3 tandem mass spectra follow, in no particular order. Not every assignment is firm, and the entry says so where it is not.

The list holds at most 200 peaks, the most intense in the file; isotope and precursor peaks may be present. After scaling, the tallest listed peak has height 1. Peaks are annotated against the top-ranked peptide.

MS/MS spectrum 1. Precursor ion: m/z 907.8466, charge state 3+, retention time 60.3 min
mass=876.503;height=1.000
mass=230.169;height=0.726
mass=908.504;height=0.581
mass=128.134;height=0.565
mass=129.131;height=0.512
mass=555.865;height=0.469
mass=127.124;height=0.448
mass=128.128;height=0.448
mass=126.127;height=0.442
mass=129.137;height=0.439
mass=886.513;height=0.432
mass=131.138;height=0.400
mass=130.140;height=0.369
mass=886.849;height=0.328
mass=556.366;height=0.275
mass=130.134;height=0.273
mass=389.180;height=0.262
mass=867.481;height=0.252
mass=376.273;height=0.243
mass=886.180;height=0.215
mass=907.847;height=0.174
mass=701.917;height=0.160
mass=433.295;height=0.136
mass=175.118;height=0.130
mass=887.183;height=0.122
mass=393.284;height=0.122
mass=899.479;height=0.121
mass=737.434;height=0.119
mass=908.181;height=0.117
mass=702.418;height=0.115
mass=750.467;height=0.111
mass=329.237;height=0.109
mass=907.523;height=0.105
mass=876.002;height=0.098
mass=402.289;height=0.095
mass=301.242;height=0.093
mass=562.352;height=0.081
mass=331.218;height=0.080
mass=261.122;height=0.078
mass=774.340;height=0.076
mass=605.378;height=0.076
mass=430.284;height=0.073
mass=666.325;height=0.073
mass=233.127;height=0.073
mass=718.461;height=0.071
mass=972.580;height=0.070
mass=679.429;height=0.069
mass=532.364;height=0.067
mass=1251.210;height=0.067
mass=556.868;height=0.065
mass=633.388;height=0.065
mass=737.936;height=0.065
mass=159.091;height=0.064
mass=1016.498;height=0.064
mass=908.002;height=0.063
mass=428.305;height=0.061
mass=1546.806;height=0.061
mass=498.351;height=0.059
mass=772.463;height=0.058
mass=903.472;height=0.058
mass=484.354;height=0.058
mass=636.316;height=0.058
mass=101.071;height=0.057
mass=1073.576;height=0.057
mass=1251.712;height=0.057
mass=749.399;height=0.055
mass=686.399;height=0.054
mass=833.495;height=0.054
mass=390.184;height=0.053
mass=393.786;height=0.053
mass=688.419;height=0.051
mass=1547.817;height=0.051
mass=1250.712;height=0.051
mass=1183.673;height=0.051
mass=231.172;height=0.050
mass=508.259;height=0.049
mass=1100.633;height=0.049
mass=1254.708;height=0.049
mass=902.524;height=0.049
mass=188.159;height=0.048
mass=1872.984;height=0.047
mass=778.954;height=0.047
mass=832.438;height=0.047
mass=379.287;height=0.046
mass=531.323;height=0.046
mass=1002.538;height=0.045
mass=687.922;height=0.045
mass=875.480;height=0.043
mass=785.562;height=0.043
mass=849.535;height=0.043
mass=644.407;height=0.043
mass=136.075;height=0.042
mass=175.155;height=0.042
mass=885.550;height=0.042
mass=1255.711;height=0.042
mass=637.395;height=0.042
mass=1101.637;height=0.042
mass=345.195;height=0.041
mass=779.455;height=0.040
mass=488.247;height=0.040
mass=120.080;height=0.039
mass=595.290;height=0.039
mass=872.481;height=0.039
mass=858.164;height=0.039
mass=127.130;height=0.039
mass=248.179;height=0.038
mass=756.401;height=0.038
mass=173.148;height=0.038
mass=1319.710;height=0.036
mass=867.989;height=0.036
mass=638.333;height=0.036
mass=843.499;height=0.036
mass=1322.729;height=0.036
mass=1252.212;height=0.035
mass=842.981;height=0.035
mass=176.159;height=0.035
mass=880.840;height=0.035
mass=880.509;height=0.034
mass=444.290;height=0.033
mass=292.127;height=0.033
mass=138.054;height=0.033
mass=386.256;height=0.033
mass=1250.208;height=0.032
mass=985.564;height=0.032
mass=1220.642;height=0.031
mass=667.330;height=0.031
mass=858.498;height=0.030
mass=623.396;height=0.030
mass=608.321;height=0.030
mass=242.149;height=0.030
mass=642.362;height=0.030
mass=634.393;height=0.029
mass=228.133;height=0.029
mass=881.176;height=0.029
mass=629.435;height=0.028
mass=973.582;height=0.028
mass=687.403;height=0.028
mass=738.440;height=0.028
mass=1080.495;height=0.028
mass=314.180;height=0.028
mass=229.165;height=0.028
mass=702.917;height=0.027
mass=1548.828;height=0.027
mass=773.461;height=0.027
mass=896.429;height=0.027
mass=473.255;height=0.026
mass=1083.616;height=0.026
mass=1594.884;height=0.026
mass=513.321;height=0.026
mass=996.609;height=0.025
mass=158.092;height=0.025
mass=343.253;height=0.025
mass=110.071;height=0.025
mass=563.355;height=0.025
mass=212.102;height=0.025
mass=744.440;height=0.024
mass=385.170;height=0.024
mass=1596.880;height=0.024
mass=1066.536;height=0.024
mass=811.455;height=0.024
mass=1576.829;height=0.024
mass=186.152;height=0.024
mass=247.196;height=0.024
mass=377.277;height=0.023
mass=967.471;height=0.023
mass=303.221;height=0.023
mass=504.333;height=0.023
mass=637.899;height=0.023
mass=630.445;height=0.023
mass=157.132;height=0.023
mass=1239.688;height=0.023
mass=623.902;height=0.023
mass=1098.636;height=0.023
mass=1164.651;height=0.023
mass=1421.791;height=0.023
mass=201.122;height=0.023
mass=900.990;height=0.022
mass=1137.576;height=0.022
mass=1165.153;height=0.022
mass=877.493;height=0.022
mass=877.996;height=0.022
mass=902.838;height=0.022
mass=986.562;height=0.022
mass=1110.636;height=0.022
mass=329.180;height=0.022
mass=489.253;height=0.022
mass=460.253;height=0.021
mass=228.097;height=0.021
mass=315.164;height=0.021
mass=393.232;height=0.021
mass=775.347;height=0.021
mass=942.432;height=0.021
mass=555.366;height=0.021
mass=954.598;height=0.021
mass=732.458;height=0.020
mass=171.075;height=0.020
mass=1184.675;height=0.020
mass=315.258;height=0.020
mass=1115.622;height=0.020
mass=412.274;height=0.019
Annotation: 101.07 immonium Q, 126.13 reporter, 127.12 reporter, 127.13 reporter, 128.13 reporter, 128.13 reporter, 129.13 reporter, 129.14 reporter, 130.13 reporter, 130.14 reporter, 131.14 reporter, 136.08 immonium Y, 158.09 y1-NH3, 175.12 y1, 230.17 cleaved tag, 231.17 cleaved tag 13C, 301.24 a1, 314.18 y3-NH3, 329.18 internal QSL, 329.24 b1, 393.28 b3²⁺, 393.79 b3²⁺ 13C, 428.31 b2, 433.30 b4-NH3²⁺, 444.29 y4, 498.35 b5²⁺, 531.32 y5, 555.87 b6²⁺, 556.37 b6²⁺ 13C, 556.87 b6²⁺ 13C2, 637.40 b7²⁺, 637.90 b7²⁺ 13C, 644.41 y6, 701.92 b8²⁺, 702.42 b8²⁺ 13C, 702.92 b8²⁺ 13C2, 737.43 b9²⁺, 737.94 b9²⁺ 13C, 738.44 b9²⁺ 13C2, 772.46 y7, 773.46 y7 13C, 785.56 b3, 885.55 y8, 886.18 precursor-CH4SO³⁺, 886.51 precursor-CH4SO³⁺ 13C, 886.85 precursor-CH4SO³⁺ 13C2, 887.18 precursor-CH4SO³⁺ 13C3, 972.58 y9, 973.58 y9 13C, 1083.62 y10-NH3, 1100.63 y10, 1101.64 y10 13C, 1183.67 y11-CH4SO, 1184.68 y11-CH4SO 13C, 1254.71 y12-CH4SO, 1255.71 y12-CH4SO 13C, 1546.81 y14-CH4SO, 1547.82 y14-CH4SO 13C, 1548.83 y14-CH4SO 13C2
Putative peptide: [+229.1629]-VVK[+229.1629]PLDYEAM[+15.9949]QSLQLSIGVR at M+1 95%
Modified residues: a TMT 6/10/11-plex tag on the N-terminus, a TMT 6/10/11-plex tag on K3 and oxidation on M10 | Chemical formula: C116[13C]8H208N28[15N]2O35S | Protein match: Desmoglein-1 (DSG1, Q02413)

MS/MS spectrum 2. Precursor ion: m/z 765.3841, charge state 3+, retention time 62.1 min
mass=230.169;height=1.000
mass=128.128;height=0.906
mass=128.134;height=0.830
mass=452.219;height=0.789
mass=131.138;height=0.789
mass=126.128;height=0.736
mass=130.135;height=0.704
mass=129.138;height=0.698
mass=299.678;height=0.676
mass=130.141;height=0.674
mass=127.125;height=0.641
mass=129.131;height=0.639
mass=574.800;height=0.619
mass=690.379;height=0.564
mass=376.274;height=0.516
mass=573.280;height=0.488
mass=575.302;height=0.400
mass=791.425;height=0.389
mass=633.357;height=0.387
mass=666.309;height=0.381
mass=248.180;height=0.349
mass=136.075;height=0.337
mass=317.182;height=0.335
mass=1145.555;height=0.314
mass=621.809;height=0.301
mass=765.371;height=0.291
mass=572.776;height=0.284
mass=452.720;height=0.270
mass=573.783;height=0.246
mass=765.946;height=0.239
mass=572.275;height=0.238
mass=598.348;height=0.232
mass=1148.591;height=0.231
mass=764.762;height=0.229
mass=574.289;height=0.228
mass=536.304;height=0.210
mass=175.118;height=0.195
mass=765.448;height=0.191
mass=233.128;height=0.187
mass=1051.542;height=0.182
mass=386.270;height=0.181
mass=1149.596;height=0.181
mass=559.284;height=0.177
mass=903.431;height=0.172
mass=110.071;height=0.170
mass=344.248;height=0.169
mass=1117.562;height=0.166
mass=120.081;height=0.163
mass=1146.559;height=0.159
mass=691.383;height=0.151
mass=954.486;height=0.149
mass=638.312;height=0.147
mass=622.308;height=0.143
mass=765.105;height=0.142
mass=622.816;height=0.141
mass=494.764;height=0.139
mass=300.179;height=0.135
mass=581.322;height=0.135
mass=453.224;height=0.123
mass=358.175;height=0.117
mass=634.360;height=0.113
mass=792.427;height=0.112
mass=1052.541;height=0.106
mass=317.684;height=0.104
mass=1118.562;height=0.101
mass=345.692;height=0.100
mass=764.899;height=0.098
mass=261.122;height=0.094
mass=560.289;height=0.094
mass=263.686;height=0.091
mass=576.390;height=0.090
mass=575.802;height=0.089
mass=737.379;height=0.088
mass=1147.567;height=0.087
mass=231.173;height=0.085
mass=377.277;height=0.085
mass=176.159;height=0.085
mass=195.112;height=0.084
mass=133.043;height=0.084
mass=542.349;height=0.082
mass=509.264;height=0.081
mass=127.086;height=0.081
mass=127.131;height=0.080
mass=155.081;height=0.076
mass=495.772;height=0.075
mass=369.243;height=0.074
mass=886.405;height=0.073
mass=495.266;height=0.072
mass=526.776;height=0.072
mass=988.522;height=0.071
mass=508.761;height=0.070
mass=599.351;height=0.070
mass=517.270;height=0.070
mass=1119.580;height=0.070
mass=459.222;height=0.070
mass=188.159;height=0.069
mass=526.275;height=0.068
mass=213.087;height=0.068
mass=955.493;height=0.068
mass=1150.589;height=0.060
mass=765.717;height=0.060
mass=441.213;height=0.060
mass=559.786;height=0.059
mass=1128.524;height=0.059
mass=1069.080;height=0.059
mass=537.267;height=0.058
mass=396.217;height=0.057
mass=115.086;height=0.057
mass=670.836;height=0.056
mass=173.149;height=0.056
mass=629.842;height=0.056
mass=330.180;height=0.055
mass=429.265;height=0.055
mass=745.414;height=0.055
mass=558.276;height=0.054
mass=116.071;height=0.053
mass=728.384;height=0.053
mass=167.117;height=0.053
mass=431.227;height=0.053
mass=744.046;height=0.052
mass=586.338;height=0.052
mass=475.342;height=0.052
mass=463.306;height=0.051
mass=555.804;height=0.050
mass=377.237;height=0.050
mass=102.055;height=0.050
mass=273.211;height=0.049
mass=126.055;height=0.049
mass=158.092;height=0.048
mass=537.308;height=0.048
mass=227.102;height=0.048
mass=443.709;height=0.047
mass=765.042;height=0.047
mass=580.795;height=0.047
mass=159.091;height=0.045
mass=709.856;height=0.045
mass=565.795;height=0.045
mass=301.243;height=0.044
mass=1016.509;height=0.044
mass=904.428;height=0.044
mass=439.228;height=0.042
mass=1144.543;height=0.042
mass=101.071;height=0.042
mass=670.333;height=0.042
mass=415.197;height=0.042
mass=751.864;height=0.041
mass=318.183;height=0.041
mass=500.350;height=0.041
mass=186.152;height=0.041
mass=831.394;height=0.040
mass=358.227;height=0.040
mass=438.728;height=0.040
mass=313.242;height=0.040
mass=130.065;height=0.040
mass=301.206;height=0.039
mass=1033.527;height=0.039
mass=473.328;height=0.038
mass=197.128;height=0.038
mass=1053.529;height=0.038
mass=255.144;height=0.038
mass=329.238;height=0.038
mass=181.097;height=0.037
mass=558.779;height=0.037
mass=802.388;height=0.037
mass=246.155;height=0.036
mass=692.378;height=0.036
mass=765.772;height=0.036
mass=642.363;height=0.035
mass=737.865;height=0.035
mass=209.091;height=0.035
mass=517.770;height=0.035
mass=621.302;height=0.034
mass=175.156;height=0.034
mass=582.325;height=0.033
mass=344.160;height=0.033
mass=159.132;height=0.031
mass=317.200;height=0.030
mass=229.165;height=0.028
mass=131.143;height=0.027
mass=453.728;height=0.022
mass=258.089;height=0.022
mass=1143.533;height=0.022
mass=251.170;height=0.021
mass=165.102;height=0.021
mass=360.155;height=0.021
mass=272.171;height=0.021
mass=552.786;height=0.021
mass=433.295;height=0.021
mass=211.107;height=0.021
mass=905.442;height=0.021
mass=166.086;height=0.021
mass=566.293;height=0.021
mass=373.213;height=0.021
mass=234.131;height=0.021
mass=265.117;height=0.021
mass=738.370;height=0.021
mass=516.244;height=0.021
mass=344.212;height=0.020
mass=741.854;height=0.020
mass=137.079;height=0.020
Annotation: 102.06 immonium E, 126.13 reporter, 127.13 reporter, 127.13 reporter, 128.13 reporter, 128.13 reporter, 129.13 reporter, 129.14 reporter, 130.14 reporter, 130.14 reporter, 131.14 reporter, 131.14 reporter, 230.17 cleaved tag, 231.17 cleaved tag 13C, 273.21 a1, 301.21 b1, 802.39 y7, 831.39 b6-H2O, 903.43 y8, 904.43 y8 13C, 1016.51 y9, 1033.53 b8, 1117.56 y10, 1118.56 y10 13C, 1147.57 precursor²⁺
Putative peptide: [+229.1629]-ANMSDTALSGTITSPEEVLE 45%

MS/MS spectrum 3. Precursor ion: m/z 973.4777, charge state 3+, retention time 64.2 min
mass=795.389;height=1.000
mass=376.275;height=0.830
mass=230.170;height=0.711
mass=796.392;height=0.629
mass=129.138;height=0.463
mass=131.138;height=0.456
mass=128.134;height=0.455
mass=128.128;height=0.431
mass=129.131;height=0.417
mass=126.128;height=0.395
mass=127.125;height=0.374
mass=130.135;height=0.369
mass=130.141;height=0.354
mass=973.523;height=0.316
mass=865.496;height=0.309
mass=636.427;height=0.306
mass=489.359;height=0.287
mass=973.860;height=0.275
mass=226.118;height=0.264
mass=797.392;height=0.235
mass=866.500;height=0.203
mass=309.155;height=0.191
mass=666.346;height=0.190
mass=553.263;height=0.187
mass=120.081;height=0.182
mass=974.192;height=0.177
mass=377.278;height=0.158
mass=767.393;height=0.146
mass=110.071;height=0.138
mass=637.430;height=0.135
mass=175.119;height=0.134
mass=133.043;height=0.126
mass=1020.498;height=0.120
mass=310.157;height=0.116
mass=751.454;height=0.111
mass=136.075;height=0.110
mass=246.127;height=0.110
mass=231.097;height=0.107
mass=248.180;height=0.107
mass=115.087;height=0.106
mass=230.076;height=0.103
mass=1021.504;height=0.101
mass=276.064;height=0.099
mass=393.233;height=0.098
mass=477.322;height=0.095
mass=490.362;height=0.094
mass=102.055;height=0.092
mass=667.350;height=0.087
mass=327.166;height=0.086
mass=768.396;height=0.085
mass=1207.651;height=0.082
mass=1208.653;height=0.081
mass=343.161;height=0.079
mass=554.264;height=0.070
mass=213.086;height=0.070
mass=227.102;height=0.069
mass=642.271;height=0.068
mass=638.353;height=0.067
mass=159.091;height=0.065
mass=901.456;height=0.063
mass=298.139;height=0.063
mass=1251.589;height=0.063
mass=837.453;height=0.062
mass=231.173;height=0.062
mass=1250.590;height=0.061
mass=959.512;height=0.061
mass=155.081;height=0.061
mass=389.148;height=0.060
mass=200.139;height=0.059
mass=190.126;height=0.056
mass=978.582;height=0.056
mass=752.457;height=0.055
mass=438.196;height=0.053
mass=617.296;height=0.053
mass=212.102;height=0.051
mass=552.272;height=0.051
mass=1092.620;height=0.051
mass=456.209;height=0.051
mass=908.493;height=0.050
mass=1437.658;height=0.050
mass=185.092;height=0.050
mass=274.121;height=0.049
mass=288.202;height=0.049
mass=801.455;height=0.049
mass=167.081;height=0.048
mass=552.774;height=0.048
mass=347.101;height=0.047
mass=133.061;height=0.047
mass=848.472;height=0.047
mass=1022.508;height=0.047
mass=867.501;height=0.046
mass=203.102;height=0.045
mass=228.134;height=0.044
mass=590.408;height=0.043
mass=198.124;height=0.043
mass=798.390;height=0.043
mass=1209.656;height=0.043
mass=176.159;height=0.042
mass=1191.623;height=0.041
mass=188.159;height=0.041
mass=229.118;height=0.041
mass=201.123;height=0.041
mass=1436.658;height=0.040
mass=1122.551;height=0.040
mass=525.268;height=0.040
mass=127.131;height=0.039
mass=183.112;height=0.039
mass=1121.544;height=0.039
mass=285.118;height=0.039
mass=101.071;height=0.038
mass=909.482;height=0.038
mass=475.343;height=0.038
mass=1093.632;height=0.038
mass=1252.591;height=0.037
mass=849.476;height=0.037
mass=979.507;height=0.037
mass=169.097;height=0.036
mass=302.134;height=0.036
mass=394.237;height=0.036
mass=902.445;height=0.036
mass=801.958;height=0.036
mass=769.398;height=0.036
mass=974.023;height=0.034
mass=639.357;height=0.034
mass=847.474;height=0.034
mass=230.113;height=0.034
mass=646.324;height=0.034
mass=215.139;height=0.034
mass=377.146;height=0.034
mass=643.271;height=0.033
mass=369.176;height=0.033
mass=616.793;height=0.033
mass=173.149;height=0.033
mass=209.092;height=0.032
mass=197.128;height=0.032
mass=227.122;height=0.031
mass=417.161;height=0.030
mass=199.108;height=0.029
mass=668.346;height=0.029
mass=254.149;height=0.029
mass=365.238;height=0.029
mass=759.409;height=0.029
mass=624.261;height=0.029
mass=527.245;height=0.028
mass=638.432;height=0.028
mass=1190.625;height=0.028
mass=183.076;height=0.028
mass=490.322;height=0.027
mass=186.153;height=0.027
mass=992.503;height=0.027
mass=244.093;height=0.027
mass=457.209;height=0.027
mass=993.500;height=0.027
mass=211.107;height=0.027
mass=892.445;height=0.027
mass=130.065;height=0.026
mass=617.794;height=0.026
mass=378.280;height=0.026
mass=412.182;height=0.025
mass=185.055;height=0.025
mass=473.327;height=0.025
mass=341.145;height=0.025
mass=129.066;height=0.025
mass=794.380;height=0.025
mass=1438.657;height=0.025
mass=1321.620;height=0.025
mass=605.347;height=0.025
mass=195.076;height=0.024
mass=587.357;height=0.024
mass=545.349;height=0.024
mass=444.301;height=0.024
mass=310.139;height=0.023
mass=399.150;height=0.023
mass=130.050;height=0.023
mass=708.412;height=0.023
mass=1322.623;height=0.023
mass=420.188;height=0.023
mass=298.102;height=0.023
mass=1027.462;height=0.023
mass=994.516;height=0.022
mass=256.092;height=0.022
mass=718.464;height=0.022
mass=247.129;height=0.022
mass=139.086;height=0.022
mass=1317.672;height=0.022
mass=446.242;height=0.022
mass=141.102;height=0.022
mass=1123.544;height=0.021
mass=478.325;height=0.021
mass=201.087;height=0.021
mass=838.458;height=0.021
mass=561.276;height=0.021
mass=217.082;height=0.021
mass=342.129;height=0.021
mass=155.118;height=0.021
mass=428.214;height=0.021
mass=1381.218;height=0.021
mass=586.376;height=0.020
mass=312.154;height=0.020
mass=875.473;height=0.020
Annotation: 101.07 immonium Q, 102.06 immonium E, 120.08 immonium F, 126.13 reporter, 127.13 reporter, 127.13 reporter, 128.13 reporter, 128.13 reporter, 129.13 reporter, 129.14 reporter, 130.14 reporter, 130.14 reporter, 131.14 reporter, 133.04 immonium C(cam), 136.08 immonium Y, 183.08 internal EA-H2O, 198.12 internal PQ-CO, 199.11 internal EP-CO, 200.14 internal NI-CO, 201.09 internal EA, 201.12 internal ID-CO, 203.10 internal TE-CO, 209.09 internal EP-H2O, 212.10 internal QT-H2O, 213.09 internal TE-H2O, 226.12 internal PQ, 227.10 internal EP, 227.12 internal PQ 13C, 228.13 internal NI, 229.12 internal ID, 230.08 internal DN, 230.11 internal QT, 230.17 cleaved tag, 231.10 internal TE, 231.17 cleaved tag 13C, 246.13 internal C[+57.0215]L-CO, 247.13 internal C[+57.0215]L-CO 13C, 274.12 internal C[+57.0215]L, 276.06 internal DC[+57.0215], 302.13 internal TEA, 309.16 internal PQT-H2O, 327.17 internal PQT, 343.16 internal IDN, 347.10 internal ADC[+57.0215], 365.24 a1, 376.28 y1, 377.15 internal NDF, 377.28 y1 13C, 378.28 y1 13C2, 389.15 internal DC[+57.0215]I, 393.23 b1, 394.24 b1 13C, 417.16 internal TEAD, 456.21 internal EPQT, 457.21 internal EPQT 13C, 489.36 y2, 490.36 y2 13C, 525.27 a2, 527.25 internal PQTEA, 553.26 b2, 554.26 b2 13C, 636.43 y3, 637.43 y3 13C, 638.35 a3, 638.43 y3 13C2, 639.36 a3 13C, 642.27 internal PQTEAD, 643.27 internal PQTEAD 13C, 666.35 b3, 667.35 b3 13C, 751.45 y4, 752.46 y4 13C, 767.39 a4, 768.40 a4 13C, 769.40 a4 13C2, 795.39 b4, 796.39 b4 13C, 797.39 b4 13C2, 798.39 b4 13C3, 848.47 y5-NH3, 849.48 y5-NH3 13C, 865.50 y5, 866.50 y5 13C, 867.50 y5 13C2, 892.45 b5, 978.58 y6, 992.50 a6, 993.50 a6 13C, 1020.50 b6, 1021.50 b6 13C, 1022.51 b6 13C2, 1092.62 y7, 1093.63 y7 13C, 1121.54 b7, 1122.55 b7 13C, 1190.63 y8-NH3, 1191.62 y8-NH3 13C, 1207.65 y8, 1208.65 y8 13C, 1209.66 y8 13C2, 1250.59 b8, 1251.59 b8 13C, 1252.59 b8 13C2, 1321.62 b9, 1322.62 b9 13C, 1436.66 b10, 1437.66 b10 13C, 1438.66 b10 13C2
Putative peptide: [+229.1629]-YC[+57.0215]LEPQTEADC[+57.0215]IDNINDFLK[+229.1629] at M+2 99%
Modified residues: a TMT 6/10/11-plex tag on the N-terminus, carbamidomethylation on C2, carbamidomethylation on C11 and a TMT 6/10/11-plex tag on K20 | Chemical formula: C121[13C]8H200N28[15N]2O42S2 | Protein match: Rho guanine nucleotide exchange factor 6 (Arhgef6, Q8K4I3)

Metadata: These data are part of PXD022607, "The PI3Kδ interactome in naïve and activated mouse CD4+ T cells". The biological source of the sample is Mus musculus. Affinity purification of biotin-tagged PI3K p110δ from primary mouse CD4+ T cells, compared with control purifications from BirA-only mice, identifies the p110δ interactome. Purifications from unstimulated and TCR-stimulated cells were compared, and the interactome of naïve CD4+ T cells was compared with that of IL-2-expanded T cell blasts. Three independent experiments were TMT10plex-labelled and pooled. Sample details: material: CD4+ T cell blasts; extract: streptavidin affinity purification; mixed: p110δ-AviTag vs control pull-down, unstimulated vs TCR-stimulated. The protease used was trypsin. Fragmentation by HCD; spectra measured on Q Exactive Plus.